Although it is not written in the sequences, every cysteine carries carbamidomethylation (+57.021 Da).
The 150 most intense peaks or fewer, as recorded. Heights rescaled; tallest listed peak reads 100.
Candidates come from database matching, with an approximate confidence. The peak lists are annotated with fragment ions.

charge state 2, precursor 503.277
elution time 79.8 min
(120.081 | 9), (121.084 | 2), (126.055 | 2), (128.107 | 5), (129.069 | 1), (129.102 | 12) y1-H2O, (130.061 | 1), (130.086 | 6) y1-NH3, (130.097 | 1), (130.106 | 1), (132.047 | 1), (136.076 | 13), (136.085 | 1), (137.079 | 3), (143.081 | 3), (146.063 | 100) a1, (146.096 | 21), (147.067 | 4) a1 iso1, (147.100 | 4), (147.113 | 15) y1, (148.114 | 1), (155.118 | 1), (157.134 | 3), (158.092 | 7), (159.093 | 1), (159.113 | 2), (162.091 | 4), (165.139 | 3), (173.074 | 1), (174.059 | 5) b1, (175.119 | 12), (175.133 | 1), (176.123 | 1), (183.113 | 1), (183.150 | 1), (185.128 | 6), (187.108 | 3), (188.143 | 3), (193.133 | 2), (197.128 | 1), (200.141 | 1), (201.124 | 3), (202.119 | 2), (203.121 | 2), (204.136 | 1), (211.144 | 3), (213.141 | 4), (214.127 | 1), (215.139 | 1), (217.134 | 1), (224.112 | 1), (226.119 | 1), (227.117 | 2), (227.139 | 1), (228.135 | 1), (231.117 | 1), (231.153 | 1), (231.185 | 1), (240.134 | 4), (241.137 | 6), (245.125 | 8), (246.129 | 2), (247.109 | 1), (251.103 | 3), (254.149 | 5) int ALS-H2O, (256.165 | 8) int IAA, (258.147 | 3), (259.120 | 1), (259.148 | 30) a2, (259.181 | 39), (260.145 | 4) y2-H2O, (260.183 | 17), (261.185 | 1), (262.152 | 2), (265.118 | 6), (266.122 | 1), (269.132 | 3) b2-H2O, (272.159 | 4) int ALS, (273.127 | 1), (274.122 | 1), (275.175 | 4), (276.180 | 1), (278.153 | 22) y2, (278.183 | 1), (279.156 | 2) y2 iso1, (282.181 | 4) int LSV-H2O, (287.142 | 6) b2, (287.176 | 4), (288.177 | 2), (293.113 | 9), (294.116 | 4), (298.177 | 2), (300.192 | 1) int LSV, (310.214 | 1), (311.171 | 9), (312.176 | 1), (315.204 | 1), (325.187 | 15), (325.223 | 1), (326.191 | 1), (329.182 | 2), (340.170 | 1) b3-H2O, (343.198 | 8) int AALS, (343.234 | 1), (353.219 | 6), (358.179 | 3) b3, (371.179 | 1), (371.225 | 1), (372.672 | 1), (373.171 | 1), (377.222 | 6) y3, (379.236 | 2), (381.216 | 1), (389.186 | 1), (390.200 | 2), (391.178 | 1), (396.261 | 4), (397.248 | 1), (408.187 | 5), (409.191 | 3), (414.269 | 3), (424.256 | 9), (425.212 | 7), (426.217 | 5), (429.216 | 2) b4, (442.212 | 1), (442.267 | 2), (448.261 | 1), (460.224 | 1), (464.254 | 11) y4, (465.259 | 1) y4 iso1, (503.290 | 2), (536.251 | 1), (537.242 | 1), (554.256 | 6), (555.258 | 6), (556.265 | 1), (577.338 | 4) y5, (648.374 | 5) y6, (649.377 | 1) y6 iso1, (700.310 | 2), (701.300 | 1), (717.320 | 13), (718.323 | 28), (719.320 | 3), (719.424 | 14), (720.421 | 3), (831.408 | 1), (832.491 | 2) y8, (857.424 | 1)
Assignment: (+26)-M(ox)IAALSVMK 90%
Modified residues: an acetaldehyde adduct on the N-terminus and oxidation on M1; Theoretical neutral mass: 1004.5399 Da; Cleavages seen: 8 of 8; Protein: Glycine reductase complex protein GrdC (grdC, Q73R51); Taxon: Treponema denticola

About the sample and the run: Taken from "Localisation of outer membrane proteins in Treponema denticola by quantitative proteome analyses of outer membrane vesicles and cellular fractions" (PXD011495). Species of origin: Treponema denticola ATCC 35405. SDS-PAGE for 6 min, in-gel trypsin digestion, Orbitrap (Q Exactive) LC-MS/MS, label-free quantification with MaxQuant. Sample details: strain: ATCC 35405. The digestion used trypsin. Instrument = Q Exactive.